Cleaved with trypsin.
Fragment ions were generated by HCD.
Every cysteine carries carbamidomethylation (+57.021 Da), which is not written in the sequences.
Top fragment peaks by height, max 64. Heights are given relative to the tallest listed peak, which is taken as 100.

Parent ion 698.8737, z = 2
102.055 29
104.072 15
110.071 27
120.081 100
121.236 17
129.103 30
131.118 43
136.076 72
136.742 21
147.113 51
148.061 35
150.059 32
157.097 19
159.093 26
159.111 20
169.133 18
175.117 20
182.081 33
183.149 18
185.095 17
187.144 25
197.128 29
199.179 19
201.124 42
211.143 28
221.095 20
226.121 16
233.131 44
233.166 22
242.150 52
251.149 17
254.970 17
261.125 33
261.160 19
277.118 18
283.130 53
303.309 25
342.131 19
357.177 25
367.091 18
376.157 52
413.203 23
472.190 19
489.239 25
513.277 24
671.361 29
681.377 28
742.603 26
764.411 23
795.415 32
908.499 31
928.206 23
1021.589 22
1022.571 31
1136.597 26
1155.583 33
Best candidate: M[+15.9949]LDILGDYLSIK
Confidence in the match: 90%
Calculated monoisotopic mass: 1395.7320 Da
Precursor error: +0.6 ppm
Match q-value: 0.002
Stretches of unproven order: M1-L2, G6-I11
Peak assignments:
* 129.103 = y(1)-H2O
* 136.076 = immonium Y
* 147.113 = y(1)
* 197.128 = b(2)-CH4SO
* 233.131 = a(2)
* 261.125 = b(2)
* 376.157 = b(3)
* 489.239 = b(4)
* 795.415 = y(7)
* 908.499 = y(8)
* 1021.589 = y(9)
* 1136.597 = y(10)